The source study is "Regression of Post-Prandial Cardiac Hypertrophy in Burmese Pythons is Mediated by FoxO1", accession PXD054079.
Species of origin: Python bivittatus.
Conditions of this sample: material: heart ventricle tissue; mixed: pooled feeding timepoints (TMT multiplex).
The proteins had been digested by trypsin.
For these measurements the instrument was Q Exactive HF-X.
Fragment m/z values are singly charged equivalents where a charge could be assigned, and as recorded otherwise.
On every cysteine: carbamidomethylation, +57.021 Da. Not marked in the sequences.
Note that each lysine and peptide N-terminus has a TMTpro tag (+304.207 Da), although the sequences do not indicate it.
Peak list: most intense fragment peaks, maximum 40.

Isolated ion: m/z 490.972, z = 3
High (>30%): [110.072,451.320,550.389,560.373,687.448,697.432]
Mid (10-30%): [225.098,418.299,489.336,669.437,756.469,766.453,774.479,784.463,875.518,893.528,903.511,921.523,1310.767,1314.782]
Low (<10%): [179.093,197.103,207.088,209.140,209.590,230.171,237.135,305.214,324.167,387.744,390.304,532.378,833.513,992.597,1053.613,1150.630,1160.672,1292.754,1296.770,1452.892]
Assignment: IAAHSHVK
Conf.: 99%
Molecular formula: C54[13C]14H113N15[15N]4O16
Calculated monoisotopic mass: 1469.8964 Da
Share of listed intensity explained: 84%
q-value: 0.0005
Protein: RuvB-like helicase (RUVBL1, A0A9F2N9D4)
Protein positions: 15-22
Peak labels:
ion	m/z
imm(H)	110.07
HS-CO internal	197.10
HS-H2O internal	207.09
HV-CO internal	209.14
HS internal	225.10
HV internal	237.14
whole tag	305.21
SHV internal	324.17
y4++	387.74
a1+	390.30
b1+	418.30
y1+	451.32
b2+	489.34
a3+	532.38
y2+	550.39
b3+	560.37
y3-H2O+	669.44
y3+	687.45
b4+	697.43
y4-H2O+	756.47
b5-H2O+	766.45
y4+	774.48
b5+	784.46
y5-H2O+	893.53
b6-H2O+	903.51
b6+	921.52
y7+	1053.61